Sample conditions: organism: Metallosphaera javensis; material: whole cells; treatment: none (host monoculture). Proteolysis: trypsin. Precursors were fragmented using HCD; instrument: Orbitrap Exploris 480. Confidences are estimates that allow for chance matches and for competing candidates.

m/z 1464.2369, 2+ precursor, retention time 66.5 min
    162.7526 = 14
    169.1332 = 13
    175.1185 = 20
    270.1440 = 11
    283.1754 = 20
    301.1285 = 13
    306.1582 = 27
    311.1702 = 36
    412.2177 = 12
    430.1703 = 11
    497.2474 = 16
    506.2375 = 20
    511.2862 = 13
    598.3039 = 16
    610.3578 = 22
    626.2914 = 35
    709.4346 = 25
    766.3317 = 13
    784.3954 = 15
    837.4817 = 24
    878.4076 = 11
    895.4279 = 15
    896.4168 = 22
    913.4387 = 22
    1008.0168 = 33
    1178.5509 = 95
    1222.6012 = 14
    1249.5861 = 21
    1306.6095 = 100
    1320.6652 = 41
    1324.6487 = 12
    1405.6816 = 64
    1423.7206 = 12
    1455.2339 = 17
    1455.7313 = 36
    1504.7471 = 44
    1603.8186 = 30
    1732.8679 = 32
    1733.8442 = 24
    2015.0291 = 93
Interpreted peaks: 175.1185 y1+, 306.1582 y2+, 506.2375 y4+, 1178.5509 y10+, 1249.5861 y11+, 1306.6095 y12+, 1405.6816 y13+, 1504.7471 y14+, 1603.8186 y15+, 1732.8679 y16+, 2015.0291 y19+, 1008.0168 y19++, 1222.6012 y22++, 1320.6652 y24++, 784.3954 b7+, 913.4387 b8+, 1324.6487 b12+, 1423.7206 b13+, 270.1440 b3-H2O+, 895.4279 b8-H2O+, 896.4168 b8-NH3+, 1455.2339 precursor-H2O++, 1455.7313 precursor-NH3++, 283.1754 internal-PGK, 301.1285 internal-NW, 311.1702 internal-PVN, 412.2177 internal-TPVN, 430.1703 internal-NWE, 497.2474 internal-PVNW, 511.2862 internal-PGKEV, 610.3578 internal-PGKEVV, 626.2914 internal-PVNWE
Rank 1: VSTPVNWEPGKEVVVGAPTTLMEAEMR
Est. probability: 99%
Precursor mass error: +0.8 ppm
Share of listed intensity explained: 87%
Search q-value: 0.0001
Observed mass: 2926.459 Da
Order not shown by the fragments: V1-T3, P4-V5, N6-W7, P9-K11, P18-E23, A24-E25